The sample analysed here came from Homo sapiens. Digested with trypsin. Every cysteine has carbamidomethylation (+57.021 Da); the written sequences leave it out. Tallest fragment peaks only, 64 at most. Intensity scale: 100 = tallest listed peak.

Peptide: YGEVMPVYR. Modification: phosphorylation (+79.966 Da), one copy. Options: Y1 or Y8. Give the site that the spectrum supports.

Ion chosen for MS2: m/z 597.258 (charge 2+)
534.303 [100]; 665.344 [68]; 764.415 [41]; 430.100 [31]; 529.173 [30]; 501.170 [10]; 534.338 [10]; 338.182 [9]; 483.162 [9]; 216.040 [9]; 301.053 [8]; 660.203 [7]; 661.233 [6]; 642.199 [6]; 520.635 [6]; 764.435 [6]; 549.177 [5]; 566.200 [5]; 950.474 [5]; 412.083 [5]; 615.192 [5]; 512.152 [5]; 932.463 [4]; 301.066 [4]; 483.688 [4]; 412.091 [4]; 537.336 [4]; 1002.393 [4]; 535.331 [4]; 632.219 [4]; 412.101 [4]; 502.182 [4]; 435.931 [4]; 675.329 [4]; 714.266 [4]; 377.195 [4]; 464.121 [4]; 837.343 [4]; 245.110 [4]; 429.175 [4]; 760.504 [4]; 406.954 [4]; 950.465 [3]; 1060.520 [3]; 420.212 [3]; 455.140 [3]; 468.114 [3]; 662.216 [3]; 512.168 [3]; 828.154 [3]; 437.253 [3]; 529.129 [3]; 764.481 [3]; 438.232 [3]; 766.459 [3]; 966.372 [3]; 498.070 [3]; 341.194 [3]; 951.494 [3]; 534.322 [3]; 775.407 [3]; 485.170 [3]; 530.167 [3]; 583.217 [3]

Y1 is the site: Y[Phospho]GEVMPVYR. The evidence from y4 at 534.303, y5 at 665.344 and y6 at 764.415 fits Y1 and not Y8.

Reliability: confident, 99%
Peak annotations:
* 534.303 = y4
* 665.344 = y5
* 764.415 = y6
* 430.100 = b3
* 529.173 = b4
* 338.182 = y2
* 216.040 = a1
* 301.053 = b2
* 660.203 = b5
* 642.199 = b5-H2O
* 950.474 = y8
* 932.463 = y8-H2O
* 412.091 = b3-H2O
* 632.219 = a5
* 437.253 = y3
* 438.232 = y7-H2O++